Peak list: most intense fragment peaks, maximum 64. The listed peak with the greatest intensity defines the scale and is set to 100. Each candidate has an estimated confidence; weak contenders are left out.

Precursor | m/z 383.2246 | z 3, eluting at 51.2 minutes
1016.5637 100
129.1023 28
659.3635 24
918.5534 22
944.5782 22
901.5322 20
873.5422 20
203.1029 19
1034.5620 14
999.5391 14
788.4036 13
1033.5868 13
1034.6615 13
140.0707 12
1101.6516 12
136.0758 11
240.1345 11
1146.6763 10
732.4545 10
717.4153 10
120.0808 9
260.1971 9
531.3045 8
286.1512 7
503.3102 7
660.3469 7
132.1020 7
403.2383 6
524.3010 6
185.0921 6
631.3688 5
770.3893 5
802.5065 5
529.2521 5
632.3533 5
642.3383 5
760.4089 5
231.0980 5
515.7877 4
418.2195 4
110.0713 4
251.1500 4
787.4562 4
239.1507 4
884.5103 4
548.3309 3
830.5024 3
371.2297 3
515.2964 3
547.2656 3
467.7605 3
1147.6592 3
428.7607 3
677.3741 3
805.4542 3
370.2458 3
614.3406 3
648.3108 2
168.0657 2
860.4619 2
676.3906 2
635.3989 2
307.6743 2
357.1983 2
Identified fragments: y1 +L (132.1020), b2 +RE (286.1512), b5 +FKR (717.4153), b6 +L (830.5024), b7 +A (901.5322), b8 +D (1016.5637), b7-NH3 (884.5103), b8-NH3 (999.5391), a6 (802.5065), a7 (873.5422), precursor (1147.6592), imm. F (120.0808)
Call: REFKRLADL - 0.99
Theoretical neutral mass: 1146.6509 Da | Mass error: +0.9 ppm | Explained intensity: 34% | Backbone bonds with an ion: 5 of 8 | Protein's organism: Homo sapiens | Residues whose order the peaks leave open: R1-E2, F3-R5

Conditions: The biological source of the sample is Homo sapiens. Experimental condition: material: primary tumor tissue (large intestine); clinical group: colorectal adenocarcinoma; extract: HLA class I peptides (W6/32 immunoprecipitation). Protease digestion: not performed. Run on Orbitrap Ascend.